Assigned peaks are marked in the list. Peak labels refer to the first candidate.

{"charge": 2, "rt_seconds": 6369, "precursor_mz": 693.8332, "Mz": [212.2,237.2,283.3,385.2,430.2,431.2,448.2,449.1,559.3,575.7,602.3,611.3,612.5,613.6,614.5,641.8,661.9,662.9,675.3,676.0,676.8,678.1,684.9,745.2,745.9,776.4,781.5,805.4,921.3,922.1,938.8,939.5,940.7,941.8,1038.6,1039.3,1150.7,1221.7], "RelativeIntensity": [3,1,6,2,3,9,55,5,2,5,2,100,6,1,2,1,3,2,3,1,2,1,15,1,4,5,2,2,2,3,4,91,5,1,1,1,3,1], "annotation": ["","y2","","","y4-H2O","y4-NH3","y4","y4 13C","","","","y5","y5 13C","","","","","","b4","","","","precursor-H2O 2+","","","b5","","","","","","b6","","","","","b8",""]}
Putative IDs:
1. [TMT6plex]-VGC[Carbamidomethyl]ETYPNAF	0.99
Chemical formula: C59[13C]4H92N13[15N]O19S
Precursor error: +2.2 ppm
Explained intensity: 83%
Bonds covered: 4 of 9
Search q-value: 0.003
Source protein: Beta-alanine synthase (PAPYR_7641, A0ABQ8UCJ0)
Location: 292-301
Species: Paratrimastix pyriformis
Observed mass: 1385.652 Da
Residues the ladder does not order: V1-E4, P7-N8, A9-F10

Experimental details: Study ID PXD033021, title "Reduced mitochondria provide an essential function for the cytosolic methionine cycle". The origin of the sample is Paratrimastix pyriformis. Proteins were cut into peptides with trypsin. Mass spectrometer: Orbitrap Fusion. Fragmentation method: CID. Fragment masses are of low resolution, good to about 0.5 m/z.